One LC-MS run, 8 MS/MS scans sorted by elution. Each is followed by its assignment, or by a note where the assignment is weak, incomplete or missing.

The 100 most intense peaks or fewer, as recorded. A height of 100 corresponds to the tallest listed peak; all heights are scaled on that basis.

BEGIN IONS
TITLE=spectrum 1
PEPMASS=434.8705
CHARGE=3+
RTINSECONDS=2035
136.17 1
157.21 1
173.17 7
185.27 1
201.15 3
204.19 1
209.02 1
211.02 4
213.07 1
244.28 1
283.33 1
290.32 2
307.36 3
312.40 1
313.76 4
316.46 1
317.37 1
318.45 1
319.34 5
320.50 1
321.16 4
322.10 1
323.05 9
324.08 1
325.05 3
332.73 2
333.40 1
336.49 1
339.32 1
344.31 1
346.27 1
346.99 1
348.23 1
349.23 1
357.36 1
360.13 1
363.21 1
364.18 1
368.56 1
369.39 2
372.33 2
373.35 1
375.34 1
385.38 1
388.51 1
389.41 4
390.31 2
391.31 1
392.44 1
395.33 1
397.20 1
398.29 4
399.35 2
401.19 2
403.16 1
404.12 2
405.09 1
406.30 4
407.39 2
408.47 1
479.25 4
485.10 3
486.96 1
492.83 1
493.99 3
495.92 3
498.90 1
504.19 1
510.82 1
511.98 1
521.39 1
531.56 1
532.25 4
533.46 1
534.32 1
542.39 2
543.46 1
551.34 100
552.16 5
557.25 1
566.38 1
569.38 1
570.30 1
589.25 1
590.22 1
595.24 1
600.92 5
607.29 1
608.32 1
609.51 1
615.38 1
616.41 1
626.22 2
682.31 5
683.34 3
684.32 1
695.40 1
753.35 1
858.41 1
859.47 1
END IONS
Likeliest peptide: TVDQYYYGHR isolated at M+1
Reliability: 99%
Fragment assignments:
173.17	a2
201.15	b2
369.39	y3
493.99	y7++
495.92	b8++
532.25	y4
551.34	y8++
600.92	y9++

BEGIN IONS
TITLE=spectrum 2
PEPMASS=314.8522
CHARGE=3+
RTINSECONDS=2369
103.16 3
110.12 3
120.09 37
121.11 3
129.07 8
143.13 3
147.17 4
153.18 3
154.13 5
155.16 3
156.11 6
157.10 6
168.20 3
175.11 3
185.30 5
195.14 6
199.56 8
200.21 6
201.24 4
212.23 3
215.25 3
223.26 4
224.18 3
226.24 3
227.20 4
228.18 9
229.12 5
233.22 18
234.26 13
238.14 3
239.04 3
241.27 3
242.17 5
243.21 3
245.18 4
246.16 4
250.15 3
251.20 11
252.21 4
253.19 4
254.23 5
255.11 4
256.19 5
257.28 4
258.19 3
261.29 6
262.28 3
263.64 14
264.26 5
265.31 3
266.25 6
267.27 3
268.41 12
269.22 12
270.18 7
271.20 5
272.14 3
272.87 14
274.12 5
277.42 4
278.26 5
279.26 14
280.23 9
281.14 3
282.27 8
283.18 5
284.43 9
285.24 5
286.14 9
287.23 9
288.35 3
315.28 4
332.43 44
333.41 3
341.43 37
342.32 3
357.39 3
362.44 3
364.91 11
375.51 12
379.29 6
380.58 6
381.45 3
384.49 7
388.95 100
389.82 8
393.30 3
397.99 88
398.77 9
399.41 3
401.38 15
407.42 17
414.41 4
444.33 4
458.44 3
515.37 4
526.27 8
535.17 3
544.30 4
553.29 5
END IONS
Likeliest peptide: KLRHEMK isolated at M+1
Reliability: 65%
Other candidates: something unlisted (confidence 35%)
Fragment assignments:
268.41	b4++
272.87	y4++
407.42	y3 or y6++

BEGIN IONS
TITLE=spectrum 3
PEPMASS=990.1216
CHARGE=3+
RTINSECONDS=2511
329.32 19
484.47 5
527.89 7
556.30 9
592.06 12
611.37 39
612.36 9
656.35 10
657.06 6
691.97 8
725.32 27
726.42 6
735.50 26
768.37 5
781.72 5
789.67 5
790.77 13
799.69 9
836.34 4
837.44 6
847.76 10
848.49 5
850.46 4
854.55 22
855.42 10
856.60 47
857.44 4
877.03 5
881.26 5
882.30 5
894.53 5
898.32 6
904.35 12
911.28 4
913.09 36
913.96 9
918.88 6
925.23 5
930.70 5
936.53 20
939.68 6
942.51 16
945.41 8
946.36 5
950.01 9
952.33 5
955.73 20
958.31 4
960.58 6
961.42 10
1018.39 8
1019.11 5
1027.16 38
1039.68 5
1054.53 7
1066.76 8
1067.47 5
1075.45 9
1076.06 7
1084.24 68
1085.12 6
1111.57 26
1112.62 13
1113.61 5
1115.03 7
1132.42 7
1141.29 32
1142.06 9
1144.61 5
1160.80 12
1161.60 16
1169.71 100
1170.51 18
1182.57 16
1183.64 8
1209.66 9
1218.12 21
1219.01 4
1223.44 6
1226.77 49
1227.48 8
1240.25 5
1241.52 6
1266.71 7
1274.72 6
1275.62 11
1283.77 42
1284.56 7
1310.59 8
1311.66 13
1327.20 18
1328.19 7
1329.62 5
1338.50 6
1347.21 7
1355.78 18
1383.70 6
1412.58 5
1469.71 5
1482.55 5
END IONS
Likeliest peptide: GSNGSNNGNNNNLNQSAEAGSIENPGKPGR
Reliability: 99%
Fragment assignments:
329.32	y3
556.30	y11++
592.06	y12++
611.37	y6
612.36	y6 isotope
656.35	y13++
691.97	y14++
725.32	y7
726.42	y7 isotope
735.50	y15++
799.69	y16++
837.44	y8-NH3
854.55	y8
855.42	y8 isotope
856.60	y17++
913.09	y18++
1027.16	y20++
1054.53	y10
1084.24	y21++
1111.57	y11
1112.62	y11 isotope
1141.29	y22++
1144.61	b12
1160.80	y23-H2O++
1169.71	y23++
1182.57	y12
1183.64	y12 isotope
1226.77	y24++
1283.77	y25++
1311.66	y13
1327.20	y26++
1355.78	y27++
1469.71	y15

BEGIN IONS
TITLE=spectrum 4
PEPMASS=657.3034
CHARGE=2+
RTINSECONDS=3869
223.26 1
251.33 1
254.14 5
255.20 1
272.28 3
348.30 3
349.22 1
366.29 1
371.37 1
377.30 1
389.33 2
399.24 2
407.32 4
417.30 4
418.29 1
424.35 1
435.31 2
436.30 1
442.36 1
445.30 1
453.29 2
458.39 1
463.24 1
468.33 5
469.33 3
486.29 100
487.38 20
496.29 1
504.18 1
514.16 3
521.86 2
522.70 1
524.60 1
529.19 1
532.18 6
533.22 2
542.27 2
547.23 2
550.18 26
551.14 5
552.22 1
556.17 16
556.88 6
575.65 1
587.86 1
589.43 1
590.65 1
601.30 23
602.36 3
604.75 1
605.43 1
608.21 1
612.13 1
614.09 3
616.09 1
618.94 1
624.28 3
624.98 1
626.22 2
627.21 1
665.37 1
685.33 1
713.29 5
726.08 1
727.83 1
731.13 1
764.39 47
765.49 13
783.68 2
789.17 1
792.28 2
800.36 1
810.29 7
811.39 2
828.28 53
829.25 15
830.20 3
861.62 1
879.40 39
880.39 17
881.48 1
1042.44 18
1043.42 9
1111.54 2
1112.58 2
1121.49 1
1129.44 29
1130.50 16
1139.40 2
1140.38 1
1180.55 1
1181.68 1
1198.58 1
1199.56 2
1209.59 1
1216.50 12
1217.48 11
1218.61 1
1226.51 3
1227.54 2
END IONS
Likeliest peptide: PSSYDYDPTLR
Reliability: 99%
Fragment assignments:
254.14	b3-H2O
272.28	b3
389.33	y3
417.30	b4-H2O
418.29	b4-H2O isotope
468.33	y4-H2O
486.29	y4
487.38	y4 isotope
532.18	b5-H2O
533.22	b5-H2O isotope
550.18	b5
551.14	b5 isotope
556.17	y9-H2O++
601.30	y5
602.36	y5 isotope
713.29	b6
764.39	y6
765.49	y6 isotope
810.29	b7-H2O
811.39	b7-H2O isotope
828.28	b7
829.25	b7 isotope
879.40	y7
880.39	y7 isotope
1042.44	y8
1043.42	y8 isotope
1129.44	y9
1130.50	y9 isotope
1216.50	y10
1217.48	y10 isotope

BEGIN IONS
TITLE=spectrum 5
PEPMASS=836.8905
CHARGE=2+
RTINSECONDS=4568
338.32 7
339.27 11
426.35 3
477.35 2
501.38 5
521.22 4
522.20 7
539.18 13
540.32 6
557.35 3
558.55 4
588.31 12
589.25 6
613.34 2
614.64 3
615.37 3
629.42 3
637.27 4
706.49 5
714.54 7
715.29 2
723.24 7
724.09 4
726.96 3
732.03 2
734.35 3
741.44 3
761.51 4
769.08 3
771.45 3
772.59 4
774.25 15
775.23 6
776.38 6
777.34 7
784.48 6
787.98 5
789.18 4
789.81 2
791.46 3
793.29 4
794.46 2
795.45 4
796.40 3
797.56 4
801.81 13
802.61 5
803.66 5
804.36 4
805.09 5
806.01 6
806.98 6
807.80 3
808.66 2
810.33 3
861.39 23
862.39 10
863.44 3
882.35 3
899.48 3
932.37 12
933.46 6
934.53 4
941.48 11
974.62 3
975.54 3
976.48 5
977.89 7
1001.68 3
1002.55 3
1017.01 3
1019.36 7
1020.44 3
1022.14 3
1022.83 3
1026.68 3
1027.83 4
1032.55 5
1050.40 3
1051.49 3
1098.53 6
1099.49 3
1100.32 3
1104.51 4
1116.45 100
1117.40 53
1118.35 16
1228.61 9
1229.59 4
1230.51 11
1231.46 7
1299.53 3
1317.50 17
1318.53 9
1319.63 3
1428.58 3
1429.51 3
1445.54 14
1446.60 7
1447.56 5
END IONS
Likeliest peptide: QVQSNPSASWSYYR
Reliability: 99%
Fragment assignments:
339.27	b3-NH3
539.18	b5-H2O
557.35	b5
588.31	y4
637.27	b6-NH3
741.44	b7
774.25	y5
775.23	y5 isotope
861.39	y6
862.39	y6 isotope
882.35	b9-NH3
899.48	b9
932.37	y7
933.46	y7 isotope
1019.36	y8
1020.44	y8 isotope
1098.53	y9-H2O
1116.45	y9
1117.40	y9 isotope
1230.51	y10
1231.46	y10 isotope
1299.53	y11-H2O
1317.50	y11
1428.58	y12-NH3
1429.51	y12-NH3 isotope
1445.54	y12
1446.60	y12 isotope

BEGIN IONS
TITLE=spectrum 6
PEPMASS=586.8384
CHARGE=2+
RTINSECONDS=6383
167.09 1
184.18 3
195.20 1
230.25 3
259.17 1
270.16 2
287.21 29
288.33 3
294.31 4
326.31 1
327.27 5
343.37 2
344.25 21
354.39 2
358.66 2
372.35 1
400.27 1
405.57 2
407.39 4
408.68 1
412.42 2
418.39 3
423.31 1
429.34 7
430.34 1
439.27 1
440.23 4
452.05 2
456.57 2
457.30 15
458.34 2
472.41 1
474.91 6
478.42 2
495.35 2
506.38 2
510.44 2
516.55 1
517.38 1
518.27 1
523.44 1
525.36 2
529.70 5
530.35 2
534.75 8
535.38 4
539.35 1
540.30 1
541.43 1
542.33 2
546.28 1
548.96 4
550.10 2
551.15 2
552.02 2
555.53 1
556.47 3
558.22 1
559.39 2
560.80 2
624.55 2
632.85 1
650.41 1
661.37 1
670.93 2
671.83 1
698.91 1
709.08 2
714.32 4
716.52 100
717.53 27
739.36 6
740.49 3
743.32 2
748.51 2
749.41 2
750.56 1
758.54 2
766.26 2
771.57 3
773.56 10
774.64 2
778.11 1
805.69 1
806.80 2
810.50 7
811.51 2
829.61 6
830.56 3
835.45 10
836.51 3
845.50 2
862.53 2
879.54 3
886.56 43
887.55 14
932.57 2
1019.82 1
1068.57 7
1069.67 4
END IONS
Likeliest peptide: ND(+57.02)GLPIVIFK
Reliability: 90%
Fragment assignments:
287.21	b2
294.31	y2
327.27	b3-NH3
344.25	b3
407.39	y3
429.34	a4
440.23	b4-NH3
457.30	b4
458.34	b4 isotope
506.38	y4
716.52	y6
717.53	y6 isotope
749.41	b7-NH3
750.56	b7-NH3 isotope
829.61	y7
830.56	y7 isotope
879.54	b8
886.56	y8
887.55	y8 isotope

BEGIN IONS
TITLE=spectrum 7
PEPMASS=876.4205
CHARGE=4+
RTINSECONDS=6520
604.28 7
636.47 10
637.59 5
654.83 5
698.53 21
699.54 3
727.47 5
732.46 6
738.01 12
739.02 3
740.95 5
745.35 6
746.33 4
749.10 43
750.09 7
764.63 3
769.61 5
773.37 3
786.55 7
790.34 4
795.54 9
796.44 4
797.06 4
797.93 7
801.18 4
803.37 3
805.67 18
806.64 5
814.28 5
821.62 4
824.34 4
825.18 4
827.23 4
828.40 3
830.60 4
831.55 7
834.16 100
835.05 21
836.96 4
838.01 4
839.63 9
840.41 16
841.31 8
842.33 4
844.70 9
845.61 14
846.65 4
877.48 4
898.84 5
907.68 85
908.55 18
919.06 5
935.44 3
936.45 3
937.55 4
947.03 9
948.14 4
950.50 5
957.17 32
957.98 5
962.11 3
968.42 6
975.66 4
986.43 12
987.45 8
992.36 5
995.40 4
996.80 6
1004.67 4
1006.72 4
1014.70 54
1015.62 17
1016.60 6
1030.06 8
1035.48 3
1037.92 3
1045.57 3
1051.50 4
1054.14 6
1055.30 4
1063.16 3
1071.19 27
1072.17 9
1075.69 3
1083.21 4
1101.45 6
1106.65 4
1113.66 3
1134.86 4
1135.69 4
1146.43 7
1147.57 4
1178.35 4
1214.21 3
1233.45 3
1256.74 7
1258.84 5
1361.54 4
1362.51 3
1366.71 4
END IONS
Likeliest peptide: SLGPC(+57.02)TELQC(+57.02)SQ(+0.98)LDVFGITSDNSDLKPQVHR
Reliability: 50%
Other candidates: SLGPC(+57.02)TELQC(+57.02)SQLDVFGITSDNSDLKPQVHR isolated at M+1 (confidence 20%); SLGPC(+57.02)TELQ(+0.98)C(+57.02)SQLDVFGITSDNSDLKPQVHR (confidence 15%); SLGPC(+57.02)TELQC(+57.02)SQLDVFGITSDN(+0.98)SDLKPQVHR (confidence 5%)
Fragment assignments for the first candidate:
636.47	y5
637.59	y5 isotope
698.53	y12++
745.35	b7
746.33	b7 isotope
749.10	y13++
805.67	y14++
834.16	y15++
840.41	b8-H2O
841.31	b8-H2O isotope
845.61	b15++
907.68	y16++
957.17	y17++
986.43	b9
987.45	b9 isotope
1014.70	y18++
1071.19	y19++
1233.45	b11

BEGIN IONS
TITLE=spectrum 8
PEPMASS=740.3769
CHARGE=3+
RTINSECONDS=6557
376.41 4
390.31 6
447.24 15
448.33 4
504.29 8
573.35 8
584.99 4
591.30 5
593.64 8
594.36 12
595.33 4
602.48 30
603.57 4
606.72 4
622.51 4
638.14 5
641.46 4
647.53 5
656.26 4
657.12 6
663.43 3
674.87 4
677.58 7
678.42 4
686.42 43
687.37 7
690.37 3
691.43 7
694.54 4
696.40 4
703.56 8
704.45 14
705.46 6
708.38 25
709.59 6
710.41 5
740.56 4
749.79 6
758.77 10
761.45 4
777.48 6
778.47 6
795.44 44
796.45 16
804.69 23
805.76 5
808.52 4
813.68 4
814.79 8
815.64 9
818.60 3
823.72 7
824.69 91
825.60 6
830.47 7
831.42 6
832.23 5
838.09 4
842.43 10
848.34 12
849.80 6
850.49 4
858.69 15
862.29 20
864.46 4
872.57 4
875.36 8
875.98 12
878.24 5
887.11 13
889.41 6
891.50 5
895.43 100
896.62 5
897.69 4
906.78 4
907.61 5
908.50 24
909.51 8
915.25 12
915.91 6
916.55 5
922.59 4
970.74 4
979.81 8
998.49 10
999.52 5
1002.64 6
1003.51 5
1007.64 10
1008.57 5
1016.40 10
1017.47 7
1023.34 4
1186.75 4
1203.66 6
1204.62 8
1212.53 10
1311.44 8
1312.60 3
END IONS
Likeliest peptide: TC(+57.02)ELSIGSPAPVVISNFGSQR
Reliability: 99%
Fragment assignments:
390.31	y3
447.24	y4
448.33	y4 isotope
504.29	b4
591.30	b5
594.36	y5
595.33	y5 isotope
602.48	y11++
686.42	y13++
704.45	b6
705.46	b6 isotope
708.38	y6
758.77	y15++
761.45	b7
795.44	y7
796.45	y7 isotope
804.69	b16-H2O++
814.79	y16++
848.34	b8
858.69	y17++
887.11	b17++
908.50	y8
909.51	y8 isotope
915.25	y18++
998.49	b10-H2O
999.52	b10-H2O isotope
1007.64	y9
1008.57	y9 isotope
1016.40	b10
1017.47	b10 isotope
1203.66	y11
1212.53	b12

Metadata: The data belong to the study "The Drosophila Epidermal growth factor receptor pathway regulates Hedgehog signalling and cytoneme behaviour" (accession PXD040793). The specimen is from Drosophila melanogaster. Conditions of this sample: material: whole larvae; genotype: act-Gal4, Gal80ts > UAS-Ihog-RFP; treatment: RFP-Trap pull-down of Ihog-RFP; time: 18 h transgene expression; extract: RFP-Trap immunoprecipitate. Proteolytic enzyme: trypsin. Fragmentation by CID; spectra measured on LTQ Orbitrap Velos. Expect fragment mass errors of up to 0.5 m/z.